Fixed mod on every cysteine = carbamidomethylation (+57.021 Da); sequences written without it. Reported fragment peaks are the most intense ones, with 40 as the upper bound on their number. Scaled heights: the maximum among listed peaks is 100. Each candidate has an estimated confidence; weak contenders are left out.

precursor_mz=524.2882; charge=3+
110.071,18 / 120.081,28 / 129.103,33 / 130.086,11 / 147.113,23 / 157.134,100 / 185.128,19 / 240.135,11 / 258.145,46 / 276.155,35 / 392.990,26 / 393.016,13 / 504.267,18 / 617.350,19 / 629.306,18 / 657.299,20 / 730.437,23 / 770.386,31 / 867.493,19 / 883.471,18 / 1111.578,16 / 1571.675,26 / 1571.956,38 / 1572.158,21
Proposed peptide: ALLENYHLILDEK
Match confidence: 99%
Modifications: none; Elemental formula: C72H115N17O22; Precursor error: +1.6 ppm; Backbone bonds with an ion: 7 of 12; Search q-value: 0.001; Precursor neutral mass: 1569.843 Da; Termini: one end was not made by the enzyme; Order taken from the database: A1-L2, L3-Y6, L10-D11
Assigned peaks: 110.071 [Imm-H], 129.103 [y1-H2O], 130.086 [y1-NH3], 147.113 [y1], 157.134 [a2], 185.128 [b2], 258.145 [y2-H2O], 276.155 [y2], 504.267 [y4], 617.350 [y5], 730.437 [y6], 867.493 [y7]

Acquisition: The specimen is from Rattus norvegicus. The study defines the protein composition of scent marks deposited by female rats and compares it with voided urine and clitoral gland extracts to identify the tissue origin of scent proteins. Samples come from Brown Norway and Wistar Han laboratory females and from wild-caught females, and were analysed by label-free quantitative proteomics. Recorded for this sample: method: nanoLC-MS/MS, data-dependent acquisition, label-free. Digestion of the proteins employed trypsin.